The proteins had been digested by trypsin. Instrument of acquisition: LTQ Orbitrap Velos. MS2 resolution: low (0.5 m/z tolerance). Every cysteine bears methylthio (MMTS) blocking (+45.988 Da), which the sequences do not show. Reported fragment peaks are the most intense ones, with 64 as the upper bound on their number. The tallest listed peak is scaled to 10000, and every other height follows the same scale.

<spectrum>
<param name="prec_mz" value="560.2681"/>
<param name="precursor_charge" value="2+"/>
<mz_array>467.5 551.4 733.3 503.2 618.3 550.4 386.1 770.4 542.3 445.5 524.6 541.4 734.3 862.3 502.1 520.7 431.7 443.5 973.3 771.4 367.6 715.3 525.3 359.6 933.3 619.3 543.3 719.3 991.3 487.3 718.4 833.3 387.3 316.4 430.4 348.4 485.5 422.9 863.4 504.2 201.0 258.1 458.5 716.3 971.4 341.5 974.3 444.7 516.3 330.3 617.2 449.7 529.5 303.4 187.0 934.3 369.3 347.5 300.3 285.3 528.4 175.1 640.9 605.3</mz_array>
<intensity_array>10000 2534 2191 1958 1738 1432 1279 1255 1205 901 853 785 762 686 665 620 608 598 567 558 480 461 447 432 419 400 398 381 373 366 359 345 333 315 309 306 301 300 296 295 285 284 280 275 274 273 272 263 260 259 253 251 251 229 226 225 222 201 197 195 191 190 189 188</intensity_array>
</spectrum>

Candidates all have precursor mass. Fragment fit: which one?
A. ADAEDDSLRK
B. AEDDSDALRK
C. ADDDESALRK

Best fit: A
Matched b and y ions: 17 for A, 6 for B and 7 for C.

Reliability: confident
Annotated peaks:
187.0: b(2)
258.1: b(3)
431.7: y(7)++
467.5: y(8)++
502.1: b(5)
503.2: y(4)
504.2: y(4) M+1
524.6: y(9)++
551.4: parent-H2O++
617.2: b(6)
618.3: y(5)
619.3: y(5) M+1
715.3: y(6)-H2O
733.3: y(6)
734.3: y(6) M+1
862.3: y(7)
863.4: y(7) M+1
933.3: y(8)
934.3: y(8) M+1
973.3: b(9)
974.3: b(9) M+1